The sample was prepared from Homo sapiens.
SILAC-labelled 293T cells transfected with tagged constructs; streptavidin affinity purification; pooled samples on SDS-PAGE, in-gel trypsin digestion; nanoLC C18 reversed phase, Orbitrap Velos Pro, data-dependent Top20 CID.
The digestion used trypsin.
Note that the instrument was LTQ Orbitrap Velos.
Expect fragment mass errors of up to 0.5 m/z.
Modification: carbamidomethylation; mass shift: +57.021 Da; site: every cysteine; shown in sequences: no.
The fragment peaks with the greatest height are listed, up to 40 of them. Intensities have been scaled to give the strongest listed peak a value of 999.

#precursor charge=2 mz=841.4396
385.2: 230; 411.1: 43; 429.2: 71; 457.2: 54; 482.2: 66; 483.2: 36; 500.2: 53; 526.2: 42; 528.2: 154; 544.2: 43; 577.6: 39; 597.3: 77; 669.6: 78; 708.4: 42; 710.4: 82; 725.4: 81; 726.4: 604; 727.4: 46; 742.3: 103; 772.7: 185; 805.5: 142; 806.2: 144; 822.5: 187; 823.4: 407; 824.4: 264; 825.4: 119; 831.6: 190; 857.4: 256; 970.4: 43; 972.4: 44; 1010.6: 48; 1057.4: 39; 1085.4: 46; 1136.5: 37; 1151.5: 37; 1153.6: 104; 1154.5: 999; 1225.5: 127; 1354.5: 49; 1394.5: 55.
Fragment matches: 411.1 -> y3 | 482.2 -> y4 | 710.4 -> y6 | 857.4 -> y7 | 970.4 -> y8 | 1057.4 -> y9 | 1154.5 -> y10 | 1225.5 -> y11 | 1354.5 -> y12 | 742.3 -> y13(2+) | 457.2 -> b4 | 528.2 -> b5 | 825.4 -> b8 | 972.4 -> b9 | 1085.4 -> b10 | 1136.5 -> y10-H2O | 500.2 -> a5
Best hit: VVEEAPSIFLDAETR(+6)
ID confidence: firm
Chemical formula: C68[13C]6H118N18O26; Calculated mass: 1680.8666 Da; Error: -1.2 ppm; Share of listed intensity explained: 42%; Cleavages seen: 11 of 14; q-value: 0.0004; Organism: Homo sapiens; Observed mass: 1680.865 Da